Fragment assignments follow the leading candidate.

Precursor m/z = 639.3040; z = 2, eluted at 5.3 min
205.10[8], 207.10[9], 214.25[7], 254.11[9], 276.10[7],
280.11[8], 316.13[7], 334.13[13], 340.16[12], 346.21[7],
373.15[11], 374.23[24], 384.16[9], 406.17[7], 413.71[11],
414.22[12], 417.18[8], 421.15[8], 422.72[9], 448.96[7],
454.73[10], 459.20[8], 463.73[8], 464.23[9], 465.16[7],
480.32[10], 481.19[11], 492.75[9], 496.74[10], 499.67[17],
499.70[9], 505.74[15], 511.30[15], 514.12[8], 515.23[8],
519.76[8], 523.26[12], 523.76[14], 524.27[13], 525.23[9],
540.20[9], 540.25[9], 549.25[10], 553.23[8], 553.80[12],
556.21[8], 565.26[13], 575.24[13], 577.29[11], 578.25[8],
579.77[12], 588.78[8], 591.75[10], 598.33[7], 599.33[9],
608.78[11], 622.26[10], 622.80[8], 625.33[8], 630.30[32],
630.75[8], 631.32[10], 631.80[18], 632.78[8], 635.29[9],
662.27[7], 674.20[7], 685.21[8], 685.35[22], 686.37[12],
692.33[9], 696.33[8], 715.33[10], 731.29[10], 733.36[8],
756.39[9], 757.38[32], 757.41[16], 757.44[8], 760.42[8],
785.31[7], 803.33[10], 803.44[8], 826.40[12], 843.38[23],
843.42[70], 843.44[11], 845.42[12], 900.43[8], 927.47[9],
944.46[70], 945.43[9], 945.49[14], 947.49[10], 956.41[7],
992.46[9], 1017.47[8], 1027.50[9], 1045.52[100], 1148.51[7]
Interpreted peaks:
205.10 → a2
316.13 → b3-H2O
374.23 → y3
413.71 → y8-NH3 2+
417.18 → b4-H2O
463.73 → y9-H2O 2+
464.23 → y9-NH3 2+
511.30 → y4
523.26 → y10 2+
523.76 → y10 2+ 13C
575.24 → b6-H2O
579.77 → y11-H2O 2+
588.78 → y11 2+
598.33 → y5
630.30 → p-H2O 2+
662.27 → b7-H2O
685.35 → y6
756.39 → y7
826.40 → y8-NH3
843.44 → y8
927.47 → y9-NH3
944.46 → y9
1017.47 → b10
1027.50 → y10-H2O
1045.52 → y10
Putative peptide: TMTTSASSHLNK (prob. 99%)
Mods: none; Elemental formula: C51H88N16O20S; Calculated monoisotopic mass: 1276.6082 Da; Precursor mass error: -11.5 ppm; Intensity explained: 35%; Backbone bonds with an ion: 10 of 11; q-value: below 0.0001; Measured neutral mass: 1276.593 Da; Cleavage: one end was not made by the enzyme; Residues whose order the peaks leave open: N11-K12

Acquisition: Sample details: organism: Macaca fascicularis; material: sperm. Proteins were proteolysed with trypsin. Measured on timsTOF Pro.